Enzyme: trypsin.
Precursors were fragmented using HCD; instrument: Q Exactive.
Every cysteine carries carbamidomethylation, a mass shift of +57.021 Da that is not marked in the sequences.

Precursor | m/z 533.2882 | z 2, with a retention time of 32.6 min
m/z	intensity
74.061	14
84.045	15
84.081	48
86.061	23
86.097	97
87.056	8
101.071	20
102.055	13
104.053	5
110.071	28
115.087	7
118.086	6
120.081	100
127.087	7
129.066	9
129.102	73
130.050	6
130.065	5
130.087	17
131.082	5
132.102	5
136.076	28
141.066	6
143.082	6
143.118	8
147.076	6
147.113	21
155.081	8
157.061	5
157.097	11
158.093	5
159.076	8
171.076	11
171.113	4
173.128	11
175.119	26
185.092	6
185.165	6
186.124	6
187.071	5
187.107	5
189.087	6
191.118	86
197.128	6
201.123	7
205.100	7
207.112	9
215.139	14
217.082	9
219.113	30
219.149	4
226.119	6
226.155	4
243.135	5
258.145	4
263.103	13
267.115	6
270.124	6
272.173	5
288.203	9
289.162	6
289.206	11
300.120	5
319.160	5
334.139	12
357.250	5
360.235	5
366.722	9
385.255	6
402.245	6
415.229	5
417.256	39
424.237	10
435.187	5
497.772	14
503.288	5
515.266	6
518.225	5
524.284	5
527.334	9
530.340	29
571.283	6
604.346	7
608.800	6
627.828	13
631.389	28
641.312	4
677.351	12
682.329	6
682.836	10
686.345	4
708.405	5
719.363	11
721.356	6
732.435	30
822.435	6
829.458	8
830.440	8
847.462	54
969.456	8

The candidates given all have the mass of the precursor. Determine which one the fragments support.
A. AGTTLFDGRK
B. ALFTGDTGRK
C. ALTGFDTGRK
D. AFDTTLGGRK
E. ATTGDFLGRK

Option D, AFDTTLGGRK.

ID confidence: confident
Marked peaks: 147.11 is y1; 360.24 is y3; 417.26 is y4; 530.34 is y5; 631.39 is y6; 732.44 is y7; 366.72 is y7^2; 847.46 is y8; 424.24 is y8^2; 497.77 is y9^2; 219.11 is b2; 334.14 is b3; 435.19 is b4; 129.10 is y1-18; 130.09 is y1-17; 829.46 is y8-18; 830.44 is y8-17; 415.23 is y8-18^2; 518.23 is b5-18; 191.12 is a2; 524.28 is p-18^2; 143.12 is internal-LG-28; 171.11 is internal-LG; 189.09 is internal-DT-28; 197.13 is internal-TL-18; 215.14 is internal-TL; 217.08 is internal-DT; 263.10 is internal-FD; 74.06 is T immonium; 84.08 is K-17 immonium; 86.10 is L/I immonium; 120.08 is F immonium